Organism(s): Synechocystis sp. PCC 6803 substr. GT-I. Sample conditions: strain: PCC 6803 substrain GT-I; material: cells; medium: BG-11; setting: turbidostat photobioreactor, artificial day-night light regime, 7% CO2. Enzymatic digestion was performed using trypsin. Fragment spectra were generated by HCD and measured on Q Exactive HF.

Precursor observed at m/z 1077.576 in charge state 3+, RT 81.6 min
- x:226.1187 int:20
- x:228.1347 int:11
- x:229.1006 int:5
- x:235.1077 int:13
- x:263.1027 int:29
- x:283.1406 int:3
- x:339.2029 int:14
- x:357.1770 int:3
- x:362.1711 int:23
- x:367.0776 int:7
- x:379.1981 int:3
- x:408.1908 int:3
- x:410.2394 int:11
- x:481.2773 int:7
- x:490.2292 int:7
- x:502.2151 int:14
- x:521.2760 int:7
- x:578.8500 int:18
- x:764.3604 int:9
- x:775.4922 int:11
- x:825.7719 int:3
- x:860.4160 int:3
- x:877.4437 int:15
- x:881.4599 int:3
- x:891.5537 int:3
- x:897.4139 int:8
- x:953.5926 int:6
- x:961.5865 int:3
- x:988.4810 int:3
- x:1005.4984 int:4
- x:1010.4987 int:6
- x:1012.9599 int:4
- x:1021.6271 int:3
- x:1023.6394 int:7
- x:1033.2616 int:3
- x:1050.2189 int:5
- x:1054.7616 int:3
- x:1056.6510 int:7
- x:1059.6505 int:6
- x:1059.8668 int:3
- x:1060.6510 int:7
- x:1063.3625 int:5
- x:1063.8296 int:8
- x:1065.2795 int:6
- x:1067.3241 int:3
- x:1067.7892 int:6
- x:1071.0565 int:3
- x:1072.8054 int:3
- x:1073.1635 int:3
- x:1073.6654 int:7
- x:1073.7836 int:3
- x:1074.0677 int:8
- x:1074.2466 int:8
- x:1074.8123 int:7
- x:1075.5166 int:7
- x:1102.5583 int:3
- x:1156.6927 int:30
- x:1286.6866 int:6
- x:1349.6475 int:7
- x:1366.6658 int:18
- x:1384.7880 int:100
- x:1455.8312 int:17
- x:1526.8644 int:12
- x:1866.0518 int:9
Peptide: DFVQPFYIENLPQLAAPMPNAVTVLTTLK (fairly confident, 90%)
PTMs: none | Calculated monoisotopic mass: 3229.7097 Da | Bonds covered: 12 of 28 | Protein's organism: Synechocystis sp. | Observed mass: 3229.706 Da | Residues whose order the peaks leave open: D1-F2, P5-Y7, E9-L11, P12-L14, P17-M18, N20-V22, T23-K29
Peak identities: y13 (1384.7880), y11 (1156.6927), b2 (263.1027), b3 (362.1711), internal-QP (226.1187), b11 (1366.6658), y11(2+) (578.8500), y14 (1455.8312), internal-LPQ (339.2029), a2 (235.1077), y15 (1526.8644), y7 (775.4922), internal-VQ (228.1347), internal-PQLA (410.2394), internal-PFYIEN (764.3604), b7 (897.4139), internal-PQLAA (481.2773), y10 M+1 (1060.6510), internal-PFYI (521.2760), b4 (490.2292), b11-NH3 (1349.6475), b8 (1010.4987), y10 (1059.6505), internal-PM (229.1006), internal-PFY (408.1908), internal-IEN (357.1770), internal-PNA (283.1406)